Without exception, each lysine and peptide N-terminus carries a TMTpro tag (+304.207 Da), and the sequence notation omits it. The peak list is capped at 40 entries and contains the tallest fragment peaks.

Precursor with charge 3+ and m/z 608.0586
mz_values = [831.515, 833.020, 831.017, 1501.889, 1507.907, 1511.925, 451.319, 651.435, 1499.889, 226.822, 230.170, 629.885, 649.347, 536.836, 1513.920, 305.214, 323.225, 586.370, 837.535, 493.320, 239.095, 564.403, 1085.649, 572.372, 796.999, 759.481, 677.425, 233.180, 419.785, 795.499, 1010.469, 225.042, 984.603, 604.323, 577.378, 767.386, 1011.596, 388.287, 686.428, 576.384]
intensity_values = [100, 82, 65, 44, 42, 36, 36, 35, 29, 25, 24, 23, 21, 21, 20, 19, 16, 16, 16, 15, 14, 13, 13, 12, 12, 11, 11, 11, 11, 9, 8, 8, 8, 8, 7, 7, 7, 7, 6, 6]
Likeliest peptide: KTFSVSLK
Confidence: confident, 99%
Theoretical neutral mass: 1821.1546 Da; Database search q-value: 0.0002; Protein match: Cell shape-determining protein MreC (mreC, Q6MKE1); Species: Bdellovibrio bacteriovorus; Precursor neutral mass: 1821.154 Da
Peak assignments: 451.32: y1, 564.40: y2, 651.44: y3, 837.54: y5, 984.60: y6, 1085.65: y7, 419.79: b2^2+, 493.32: b3^2+, 536.84: b4^2+, 586.37: b5^2+, 629.89: b6^2+, 686.43: b7^2+, 677.43: b7-H2O^2+, 305.21: whole tag

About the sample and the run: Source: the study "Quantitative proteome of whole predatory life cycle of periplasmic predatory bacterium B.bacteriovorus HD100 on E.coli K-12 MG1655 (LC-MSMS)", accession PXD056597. The sample material stems from Bdellovibrio bacteriovorus HD100. Sample conditions: strain: HD100 and K-12 MG1655; material: cell pellet; genotype: wild type; medium: Ca/HEPES buffer. The sample was digested using trypsin. MS used: Orbitrap Fusion Lumos.